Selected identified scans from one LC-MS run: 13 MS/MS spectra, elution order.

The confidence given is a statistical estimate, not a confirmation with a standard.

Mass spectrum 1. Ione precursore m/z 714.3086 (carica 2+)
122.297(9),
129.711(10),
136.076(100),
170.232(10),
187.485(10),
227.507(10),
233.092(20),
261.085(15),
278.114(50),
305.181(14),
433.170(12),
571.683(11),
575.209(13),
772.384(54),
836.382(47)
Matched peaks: imm(Y) = 136.076, b_2-17 = 261.085, b_2 = 278.114, y_3 = 305.181, b_5-17 = 575.209, y_8-64 = 772.384, y_8 = 836.382
Proposed peptide: YNEANPTM(+15.99)ADGTK
ID confidence: 90%
Mods: oxidation on M8
Chemical formula: C58H90N16O24S
Intensity explained: 76%

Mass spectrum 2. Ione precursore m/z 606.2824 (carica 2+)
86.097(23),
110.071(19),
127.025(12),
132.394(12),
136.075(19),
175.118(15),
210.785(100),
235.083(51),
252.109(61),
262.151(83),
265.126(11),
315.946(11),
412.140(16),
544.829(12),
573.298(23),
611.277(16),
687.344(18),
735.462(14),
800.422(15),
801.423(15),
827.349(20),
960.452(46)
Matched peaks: imm(L/I) = 86.097, imm(H) = 110.071, y_1 = 175.118, b_2-17 = 235.083, b_2 = 252.109, y_2 = 262.151, b_3 = 412.140, y_5 = 573.298, y_6 = 687.344, y_7 = 800.422, y_7 iso1 = 801.423, y_8 = 960.452
Proposed peptide: NHC(+57.02)INPVDSR
ID confidence: 99%
Mods: carbamidomethylation on C3
Chemical formula: C48H78N18O17S
Intensity explained: 63%

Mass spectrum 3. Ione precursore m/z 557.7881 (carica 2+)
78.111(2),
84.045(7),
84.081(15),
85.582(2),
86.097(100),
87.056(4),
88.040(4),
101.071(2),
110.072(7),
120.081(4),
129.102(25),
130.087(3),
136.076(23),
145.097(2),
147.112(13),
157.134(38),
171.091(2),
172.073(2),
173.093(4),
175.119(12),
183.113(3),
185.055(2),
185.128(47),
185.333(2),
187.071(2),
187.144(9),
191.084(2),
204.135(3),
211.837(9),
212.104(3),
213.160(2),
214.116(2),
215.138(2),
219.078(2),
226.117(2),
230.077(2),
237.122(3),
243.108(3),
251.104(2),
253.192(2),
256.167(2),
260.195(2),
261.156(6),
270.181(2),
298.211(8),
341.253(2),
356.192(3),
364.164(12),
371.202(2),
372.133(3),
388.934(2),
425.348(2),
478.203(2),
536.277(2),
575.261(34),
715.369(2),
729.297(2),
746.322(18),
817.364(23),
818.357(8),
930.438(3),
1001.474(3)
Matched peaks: imm(K-17) = 84.081, imm(L/I) = 86.097, imm(N) = 87.056, y_1-18 = 129.102, y_1-17 = 130.087, y_1 = 147.112, a_2 = 157.134, internal GN = 172.073, b_2 = 185.128, y_2 = 204.135, internal NP = 212.104, internal AGN = 243.108, internal ALA = 256.167, b_3 = 298.211, internal LAGN = 356.192, y_3 = 364.164, internal PNC(+57.02) = 372.133, y_4 = 478.203, y_5 = 575.261, y_7-17 = 729.297, y_7 = 746.322, y_8 = 817.364, y_8 iso1 = 818.357, y_9 = 930.438, y_10 = 1001.474
Proposed peptide: IALAGNPNC(+57.02)GK
ID confidence: 99%
Mods: carbamidomethylation on C9
Chemical formula: C46H79N15O15S
Intensity explained: 73%

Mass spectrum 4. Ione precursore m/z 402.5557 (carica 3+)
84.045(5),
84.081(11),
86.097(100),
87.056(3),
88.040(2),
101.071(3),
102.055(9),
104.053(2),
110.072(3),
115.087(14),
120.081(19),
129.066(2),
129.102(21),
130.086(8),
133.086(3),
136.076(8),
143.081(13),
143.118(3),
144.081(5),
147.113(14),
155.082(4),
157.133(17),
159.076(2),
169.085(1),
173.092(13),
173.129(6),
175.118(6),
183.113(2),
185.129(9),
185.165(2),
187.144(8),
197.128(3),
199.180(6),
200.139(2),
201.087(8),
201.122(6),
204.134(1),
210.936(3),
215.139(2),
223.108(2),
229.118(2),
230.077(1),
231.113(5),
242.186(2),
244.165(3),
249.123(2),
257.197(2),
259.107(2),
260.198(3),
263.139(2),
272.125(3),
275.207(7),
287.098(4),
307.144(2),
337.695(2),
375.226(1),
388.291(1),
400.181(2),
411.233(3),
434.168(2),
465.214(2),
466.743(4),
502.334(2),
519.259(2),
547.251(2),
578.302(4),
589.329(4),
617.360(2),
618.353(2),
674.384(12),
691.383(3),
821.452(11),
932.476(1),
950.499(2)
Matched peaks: imm(E-18) = 84.045, imm(K-17) = 84.081, imm(L/I) = 86.097, imm(N) = 87.056, imm(D) = 88.040, imm(E) = 102.055, internal AA-28 = 115.087, imm(F) = 120.081, y_1-18 = 129.102, y_1-17 = 130.086, internal AA = 143.081, y_1 = 147.113, a_2 = 157.133, internal AE-28 = 173.092, b_2 = 185.129, internal AE = 201.087, internal DN = 230.077, internal IK = 242.186, y_2-18 = 257.197, internal AAE = 272.125, y_2 = 275.207, internal GDN = 287.098, y_6(2+) = 337.695, y_3 = 388.291, internal GDNI = 400.181, y_7(2+) = 411.233, internal FGDN = 434.168, y_8-18(2+) = 466.743, y_4 = 502.334, y_5 = 617.360, y_5 iso1 = 618.353, y_6 = 674.384, y_7 = 821.452, y_8-18 = 932.476, y_8 = 950.499
Proposed peptide: IAAEFGDNIKK
ID confidence: 99%
Mods: none
Chemical formula: C54H88N14O17
Intensity explained: 73%

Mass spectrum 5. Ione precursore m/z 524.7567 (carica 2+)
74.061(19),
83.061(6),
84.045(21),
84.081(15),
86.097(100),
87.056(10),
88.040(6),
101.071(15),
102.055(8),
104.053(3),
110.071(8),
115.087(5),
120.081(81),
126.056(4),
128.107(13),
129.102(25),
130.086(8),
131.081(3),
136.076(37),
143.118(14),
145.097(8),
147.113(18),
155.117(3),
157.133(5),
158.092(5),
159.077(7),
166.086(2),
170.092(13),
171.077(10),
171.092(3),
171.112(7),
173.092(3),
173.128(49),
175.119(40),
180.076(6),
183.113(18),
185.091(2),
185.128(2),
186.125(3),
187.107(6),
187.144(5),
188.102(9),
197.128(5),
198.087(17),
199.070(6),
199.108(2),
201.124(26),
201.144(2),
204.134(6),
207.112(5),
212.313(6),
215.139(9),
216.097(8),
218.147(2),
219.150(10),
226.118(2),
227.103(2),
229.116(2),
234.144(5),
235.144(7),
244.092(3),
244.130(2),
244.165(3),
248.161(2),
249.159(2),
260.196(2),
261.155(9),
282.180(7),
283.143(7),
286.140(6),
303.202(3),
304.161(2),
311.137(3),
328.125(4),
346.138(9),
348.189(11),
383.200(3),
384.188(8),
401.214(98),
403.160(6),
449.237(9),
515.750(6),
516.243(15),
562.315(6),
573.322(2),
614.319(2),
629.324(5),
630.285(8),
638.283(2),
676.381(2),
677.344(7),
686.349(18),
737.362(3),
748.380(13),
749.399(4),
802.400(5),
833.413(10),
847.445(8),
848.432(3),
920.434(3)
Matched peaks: imm(E-18) = 84.045, imm(L/I) = 86.097, imm(D) = 88.040, a_1 = 101.071, imm(E) = 102.055, imm(F) = 120.081, internal GI-28 = 143.118, y_1-17 = 158.092, internal GI = 171.112, y_1 = 175.119, a_2 = 188.102, b_2-18 = 198.087, b_2-17 = 199.070, internal PE-28 = 199.108, internal ID-28 = 201.124, b_2 = 216.097, internal PE = 227.103, internal ID = 229.116, internal GID = 286.140, y_2 = 304.161, b_3-17 = 346.138, y_3-18 = 383.200, y_3-17 = 384.188, y_3 = 401.214, b_4-17 = 403.160, prec-18(2+) = 515.750, y_4 = 516.243, y_5 = 629.324, b_6-18 = 630.285, y_6 = 686.349, y_7 = 833.413
Proposed peptide: QSFGIDPER
ID confidence: 99%
Mods: none
Chemical formula: C45H69N13O16
Intensity explained: 53%

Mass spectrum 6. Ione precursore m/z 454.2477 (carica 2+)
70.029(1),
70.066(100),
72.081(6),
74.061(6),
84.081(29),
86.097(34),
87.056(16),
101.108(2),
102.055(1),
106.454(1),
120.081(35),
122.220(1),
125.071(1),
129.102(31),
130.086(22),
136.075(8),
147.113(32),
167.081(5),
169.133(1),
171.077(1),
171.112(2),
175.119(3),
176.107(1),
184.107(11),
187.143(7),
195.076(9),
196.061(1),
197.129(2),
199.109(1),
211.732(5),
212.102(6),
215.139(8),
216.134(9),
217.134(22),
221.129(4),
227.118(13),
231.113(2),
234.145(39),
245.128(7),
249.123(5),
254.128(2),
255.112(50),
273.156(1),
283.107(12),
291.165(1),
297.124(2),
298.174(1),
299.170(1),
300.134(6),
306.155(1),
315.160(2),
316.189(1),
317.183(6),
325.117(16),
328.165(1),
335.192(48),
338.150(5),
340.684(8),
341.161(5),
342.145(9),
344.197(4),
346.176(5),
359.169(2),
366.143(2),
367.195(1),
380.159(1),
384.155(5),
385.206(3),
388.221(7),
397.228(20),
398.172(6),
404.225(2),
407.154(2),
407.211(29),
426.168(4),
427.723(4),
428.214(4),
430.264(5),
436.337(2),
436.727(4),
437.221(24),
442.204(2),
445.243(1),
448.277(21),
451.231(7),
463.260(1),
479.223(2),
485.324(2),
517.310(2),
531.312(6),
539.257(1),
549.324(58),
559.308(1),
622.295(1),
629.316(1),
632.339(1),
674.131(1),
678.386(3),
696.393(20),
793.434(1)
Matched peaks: imm(P) = 70.066, imm(T) = 74.061, imm(K-17) = 84.081, imm(L/I) = 86.097, a_1 = 87.056, imm(K) = 101.108, imm(F) = 120.081, y_1-18 = 129.102, y_1-17 = 130.086, y_1 = 147.113, a_2 = 184.107, internal TL-28 = 187.143, b_2-17 = 195.076, internal TL-18 = 197.129, b_2 = 212.102, internal TL = 215.139, y_2-18 = 216.134, internal PF-28 = 217.134, internal FT-28 = 221.129, internal FT-18 = 231.113, y_2 = 234.145, internal PF = 245.128, internal FT = 249.123, internal TLT-18 = 298.174, internal TLT = 316.189, y_3-18 = 317.183, internal PFT-18 = 328.165, y_3 = 335.192, b_3-18 = 341.161, b_3-17 = 342.145, internal PFT = 346.176, b_3 = 359.169, y_7-18(2+) = 388.221, y_7(2+) = 397.228, y_4-18 = 430.264, b_4-18 = 442.204, prec-18(2+) = 445.243, y_4 = 448.277, internal FTLT = 463.260, y_5-18 = 531.312, y_5 = 549.324, y_6-18 = 678.386, y_6 = 696.393
Proposed peptide: NPFTLTSK
ID confidence: 99%
Mods: none
Chemical formula: C41H66N10O13
Intensity explained: 70%

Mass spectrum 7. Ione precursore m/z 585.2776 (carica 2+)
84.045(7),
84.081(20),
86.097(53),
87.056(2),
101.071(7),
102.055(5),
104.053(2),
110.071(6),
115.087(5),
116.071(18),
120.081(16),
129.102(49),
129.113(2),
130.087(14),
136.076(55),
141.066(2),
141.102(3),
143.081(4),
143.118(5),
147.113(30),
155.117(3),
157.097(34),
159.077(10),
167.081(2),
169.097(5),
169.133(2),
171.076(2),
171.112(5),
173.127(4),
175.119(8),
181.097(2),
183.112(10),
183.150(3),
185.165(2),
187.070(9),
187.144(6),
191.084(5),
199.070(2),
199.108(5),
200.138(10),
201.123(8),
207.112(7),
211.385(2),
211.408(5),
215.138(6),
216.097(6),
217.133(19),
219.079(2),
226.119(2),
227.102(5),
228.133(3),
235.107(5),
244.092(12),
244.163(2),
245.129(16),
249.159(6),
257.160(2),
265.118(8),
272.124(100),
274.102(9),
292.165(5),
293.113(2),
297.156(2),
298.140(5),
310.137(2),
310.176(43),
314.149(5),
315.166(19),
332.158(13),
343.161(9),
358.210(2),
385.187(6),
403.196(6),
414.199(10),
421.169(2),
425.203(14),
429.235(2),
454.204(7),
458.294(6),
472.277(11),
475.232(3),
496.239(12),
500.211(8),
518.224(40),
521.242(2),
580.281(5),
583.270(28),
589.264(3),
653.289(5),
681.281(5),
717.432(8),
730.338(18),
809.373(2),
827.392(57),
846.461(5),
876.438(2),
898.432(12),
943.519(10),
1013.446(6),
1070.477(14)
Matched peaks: imm(K-17) = 84.081, imm(F) = 120.081, a_2 = 129.102, y_1-17 = 130.087, imm(Y) = 136.076, internal SA-18 = 141.066, internal AP-28 = 141.102, y_1 = 147.113, b_2 = 157.097, internal SA = 159.077, internal AP = 169.097, internal DA = 187.070, internal FS-28 = 207.112, internal PF-28 = 217.133, internal FS = 235.107, internal GDA = 244.092, internal PF = 245.129, b_3 = 272.124, internal SAD = 274.102, y_2-18 = 292.165, y_2 = 310.176, internal PFS-18 = 314.149, a_4 = 315.166, internal PFS = 332.158, b_4 = 343.161, internal APFS = 403.196, y_7(2+) = 414.199, internal FSAD = 421.169, y_3 = 425.203, y_4 = 496.239, internal PFSAD = 518.224, y_5 = 583.270, internal PFSADY = 681.281, y_6 = 730.338, y_7 = 827.392, y_8 = 898.432, y_10 = 1070.477
Proposed peptide: VGDAPFSADYK
ID confidence: 99%
Mods: none
Chemical formula: C53H76N12O18
Intensity explained: 68%

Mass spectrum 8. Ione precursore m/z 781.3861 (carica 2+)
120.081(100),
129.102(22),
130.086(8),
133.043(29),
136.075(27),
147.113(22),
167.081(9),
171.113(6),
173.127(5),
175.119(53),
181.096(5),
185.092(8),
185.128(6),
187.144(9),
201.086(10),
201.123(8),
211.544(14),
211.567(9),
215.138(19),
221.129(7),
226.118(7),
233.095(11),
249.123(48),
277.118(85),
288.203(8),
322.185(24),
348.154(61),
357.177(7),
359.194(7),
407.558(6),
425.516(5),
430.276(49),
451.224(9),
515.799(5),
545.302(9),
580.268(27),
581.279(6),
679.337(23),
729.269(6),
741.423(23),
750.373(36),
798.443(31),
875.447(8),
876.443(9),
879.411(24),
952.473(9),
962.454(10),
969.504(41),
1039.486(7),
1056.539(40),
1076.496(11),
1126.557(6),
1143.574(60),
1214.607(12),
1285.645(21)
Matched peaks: imm(F) = 120.081, y_1 = 175.119, internal AI = 185.128, internal EA = 201.086, a_2 = 249.123, b_2 = 277.118, y_2 = 288.203, b_3 = 348.154, internal VDAA = 357.177, y_4 = 430.276, y_5 = 545.302, y_7 = 741.423, y_8 = 798.443, y_10-17 = 952.473, y_10 = 969.504, y_11 = 1056.539, y_12 = 1143.574, y_13 = 1214.607, y_14 = 1285.645
Proposed peptide: FEAASSGNGPVDAAIR
ID confidence: 99%
Mods: none
Chemical formula: C66H104N20O24
Intensity explained: 60%

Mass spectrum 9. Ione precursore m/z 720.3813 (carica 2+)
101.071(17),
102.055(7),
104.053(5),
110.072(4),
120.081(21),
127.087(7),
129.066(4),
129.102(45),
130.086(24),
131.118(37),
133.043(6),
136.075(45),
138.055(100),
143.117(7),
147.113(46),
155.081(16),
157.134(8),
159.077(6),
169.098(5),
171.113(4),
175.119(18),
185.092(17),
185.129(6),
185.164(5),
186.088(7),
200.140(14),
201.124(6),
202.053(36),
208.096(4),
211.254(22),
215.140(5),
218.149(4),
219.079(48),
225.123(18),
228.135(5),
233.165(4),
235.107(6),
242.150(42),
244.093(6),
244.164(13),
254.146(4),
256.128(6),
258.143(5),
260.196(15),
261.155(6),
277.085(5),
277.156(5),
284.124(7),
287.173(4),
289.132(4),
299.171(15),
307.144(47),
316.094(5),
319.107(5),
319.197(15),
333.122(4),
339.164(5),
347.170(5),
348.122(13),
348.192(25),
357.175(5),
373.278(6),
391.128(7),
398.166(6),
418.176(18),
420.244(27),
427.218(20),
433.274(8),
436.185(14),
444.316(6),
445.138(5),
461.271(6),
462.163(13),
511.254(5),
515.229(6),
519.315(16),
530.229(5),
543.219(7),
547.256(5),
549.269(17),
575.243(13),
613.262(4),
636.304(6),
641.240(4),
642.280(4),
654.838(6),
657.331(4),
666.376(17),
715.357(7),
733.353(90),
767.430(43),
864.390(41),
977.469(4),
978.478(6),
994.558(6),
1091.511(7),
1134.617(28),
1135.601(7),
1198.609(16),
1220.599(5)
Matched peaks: imm(Q) = 101.071, imm(M) = 104.053, imm(F) = 120.081, y_1-18 = 129.102, y_1-17 = 130.086, y_1 = 147.113, y_2-18 = 200.140, y_2-17 = 201.124, y_2 = 218.149, b_2-17 = 225.123, b_2 = 242.150, b_3 = 299.171, internal GM(+15.99)N = 319.107, y_3 = 319.197, internal QGM(+15.99) = 333.122, internal TFV = 348.192, y_4 = 420.244, internal ITFV = 461.271, y_5 = 519.315, b_5-17 = 543.219, y_12-18(2+) = 654.838, y_6 = 666.376, y_7 = 767.430, y_9 = 994.558, y_11-64 = 1134.617, y_11 = 1198.609
Proposed peptide: IQGM(+15.99)NITFVTTAK
ID confidence: 99%
Mods: oxidation on M4
Chemical formula: C63H106N16O20S
Intensity explained: 34%

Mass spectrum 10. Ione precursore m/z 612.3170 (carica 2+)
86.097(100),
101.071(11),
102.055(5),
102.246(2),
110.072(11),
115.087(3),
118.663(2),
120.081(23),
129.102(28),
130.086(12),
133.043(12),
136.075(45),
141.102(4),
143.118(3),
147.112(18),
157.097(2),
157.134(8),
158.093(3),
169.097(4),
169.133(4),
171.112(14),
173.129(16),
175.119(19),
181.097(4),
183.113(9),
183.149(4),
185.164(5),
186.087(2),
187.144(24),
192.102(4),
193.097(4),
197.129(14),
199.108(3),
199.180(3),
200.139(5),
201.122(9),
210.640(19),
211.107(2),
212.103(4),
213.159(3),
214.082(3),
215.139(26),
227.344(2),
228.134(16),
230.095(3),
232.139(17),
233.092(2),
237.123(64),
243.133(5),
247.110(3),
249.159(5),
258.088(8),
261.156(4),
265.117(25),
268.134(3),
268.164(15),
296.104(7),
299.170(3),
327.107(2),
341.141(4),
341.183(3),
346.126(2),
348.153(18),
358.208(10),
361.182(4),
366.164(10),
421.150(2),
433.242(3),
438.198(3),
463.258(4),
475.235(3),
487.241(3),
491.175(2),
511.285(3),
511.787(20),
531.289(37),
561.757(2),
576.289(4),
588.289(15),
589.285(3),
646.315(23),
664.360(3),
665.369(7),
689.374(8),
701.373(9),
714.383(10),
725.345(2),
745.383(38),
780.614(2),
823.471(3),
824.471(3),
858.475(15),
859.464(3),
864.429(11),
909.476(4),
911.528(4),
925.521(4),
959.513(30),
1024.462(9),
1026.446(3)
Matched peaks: imm(L/I) = 86.097, imm(E) = 102.055, imm(Y) = 136.075, internal GI-28 = 143.118, y_1-17 = 158.093, internal GI = 171.112, y_1 = 175.119, internal IV-28 = 185.164, internal TI-28 = 187.144, internal TI-18 = 197.129, internal IV = 213.159, internal TI = 215.139, y_2 = 232.139, a_2 = 237.123, internal IE = 243.133, b_2-18 = 247.110, b_2 = 265.117, b_3-18 = 348.153, y_3 = 361.182, b_3 = 366.164, y_5 = 531.289, y_6 = 646.315, y_7 = 745.383, y_8 = 858.475, y_8 iso1 = 859.464, y_9 = 959.513
Proposed peptide: TYTIVDGIEGR
ID confidence: 99%
Mods: none
Chemical formula: C53H86N14O19
Intensity explained: 54%

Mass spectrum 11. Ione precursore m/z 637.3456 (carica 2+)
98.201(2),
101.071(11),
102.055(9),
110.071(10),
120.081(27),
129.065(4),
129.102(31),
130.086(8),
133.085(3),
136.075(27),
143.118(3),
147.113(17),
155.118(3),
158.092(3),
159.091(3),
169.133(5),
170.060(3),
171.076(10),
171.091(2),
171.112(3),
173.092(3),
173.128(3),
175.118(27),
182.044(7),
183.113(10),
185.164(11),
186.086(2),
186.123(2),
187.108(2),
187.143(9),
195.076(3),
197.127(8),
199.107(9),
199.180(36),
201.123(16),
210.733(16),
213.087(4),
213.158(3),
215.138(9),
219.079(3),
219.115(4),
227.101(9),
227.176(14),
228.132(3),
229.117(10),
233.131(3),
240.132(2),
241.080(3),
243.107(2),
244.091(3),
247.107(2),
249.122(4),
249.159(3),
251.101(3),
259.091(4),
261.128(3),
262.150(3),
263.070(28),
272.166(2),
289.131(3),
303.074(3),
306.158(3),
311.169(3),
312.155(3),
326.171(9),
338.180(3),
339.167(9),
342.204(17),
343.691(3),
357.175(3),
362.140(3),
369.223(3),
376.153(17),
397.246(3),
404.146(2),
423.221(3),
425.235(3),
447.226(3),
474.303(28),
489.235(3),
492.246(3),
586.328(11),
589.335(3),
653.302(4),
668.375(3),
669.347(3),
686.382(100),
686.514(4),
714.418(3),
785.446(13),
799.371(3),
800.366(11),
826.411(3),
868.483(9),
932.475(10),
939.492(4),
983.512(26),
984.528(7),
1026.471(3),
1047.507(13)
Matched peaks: y_1-17 = 158.092, y_1 = 175.118, a_2 = 199.180, b_2 = 227.176, y_2 = 262.150, internal VPD = 312.155, internal PDI = 326.171, b_3 = 342.204, y_6(2+) = 343.691, internal DM(+15.99)V = 362.140, internal LDM(+15.99) = 376.153, b_4-64 = 425.235, y_4 = 474.303, b_4 = 489.235, y_5 = 589.335, y_6-18 = 668.375, y_6-17 = 669.347, y_6 = 686.382, y_7 = 785.446, b_7 = 800.366, y_8-64 = 868.483, y_8 = 932.475, y_9-64 = 983.512, y_9-64 iso1 = 984.528, y_9 = 1047.507
Proposed peptide: ILDM(+15.99)VPDIVSR
ID confidence: 99%
Mods: oxidation on M4
Chemical formula: C55H96N14O18S
Intensity explained: 44%

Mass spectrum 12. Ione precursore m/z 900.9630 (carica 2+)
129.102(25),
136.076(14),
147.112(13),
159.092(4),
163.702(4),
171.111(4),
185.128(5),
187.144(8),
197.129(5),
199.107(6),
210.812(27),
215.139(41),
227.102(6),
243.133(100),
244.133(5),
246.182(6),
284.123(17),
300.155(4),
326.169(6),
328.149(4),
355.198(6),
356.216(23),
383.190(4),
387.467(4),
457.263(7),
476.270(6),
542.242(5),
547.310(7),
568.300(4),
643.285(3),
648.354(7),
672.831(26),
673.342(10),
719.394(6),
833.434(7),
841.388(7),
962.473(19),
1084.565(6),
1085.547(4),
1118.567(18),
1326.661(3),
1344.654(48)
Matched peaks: y_1-18 = 129.102, y_1 = 147.112, internal TP-28 = 171.111, internal TP = 199.107, a_2 = 215.139, internal PE = 227.102, b_2 = 243.133, internal ATA = 244.133, y_2 = 246.182, internal PEG = 284.123, internal TPE = 328.149, b_3 = 356.216, internal PEGV = 383.190, b_4 = 457.263, y_4 = 476.270, y_5 = 547.310, y_6 = 648.354, y_13(2+) = 672.831, y_13(2+) iso1 = 673.342, y_7 = 719.394, y_8 = 833.434, y_9 = 962.473, y_11 = 1118.567, y_13-18 = 1326.661, y_13 = 1344.654
Proposed peptide: IELTPEGVENATATEVK
ID confidence: 99%
Mods: none
Chemical formula: C77H129N19O30
Intensity explained: 78%

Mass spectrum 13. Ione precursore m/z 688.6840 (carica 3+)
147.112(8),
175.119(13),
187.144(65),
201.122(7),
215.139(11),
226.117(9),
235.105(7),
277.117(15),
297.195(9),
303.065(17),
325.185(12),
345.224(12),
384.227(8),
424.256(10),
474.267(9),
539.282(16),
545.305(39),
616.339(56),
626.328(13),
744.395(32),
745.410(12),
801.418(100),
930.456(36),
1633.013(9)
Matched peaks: y_1 = 175.119, a_2 = 187.144, internal IS = 201.122, b_2 = 215.139, internal PAG = 226.117, internal FE = 277.117, internal PAGV = 325.185, y_3 = 345.224, internal PAGVV = 424.256, y_4 = 474.267, y_11(2+) = 539.282, y_5 = 545.305, y_6 = 616.339, y_8 = 744.395, y_8 iso1 = 745.410, y_9 = 801.418, y_10 = 930.456
Proposed peptide: TISPAGVVDFFEGGAAAEAVR
ID confidence: 99%
Mods: none
Chemical formula: C92H142N24O30
Intensity explained: 86%

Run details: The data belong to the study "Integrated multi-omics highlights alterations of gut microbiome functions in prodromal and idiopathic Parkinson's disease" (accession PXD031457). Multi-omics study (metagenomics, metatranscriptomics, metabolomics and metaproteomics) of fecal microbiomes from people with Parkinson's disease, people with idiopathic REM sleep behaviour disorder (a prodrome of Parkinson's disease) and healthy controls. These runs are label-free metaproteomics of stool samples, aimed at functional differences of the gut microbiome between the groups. Conditions of this sample: organism: human gut metagenome; material: feces. Protein cleavage by trypsin. Recorded on Q Exactive HF.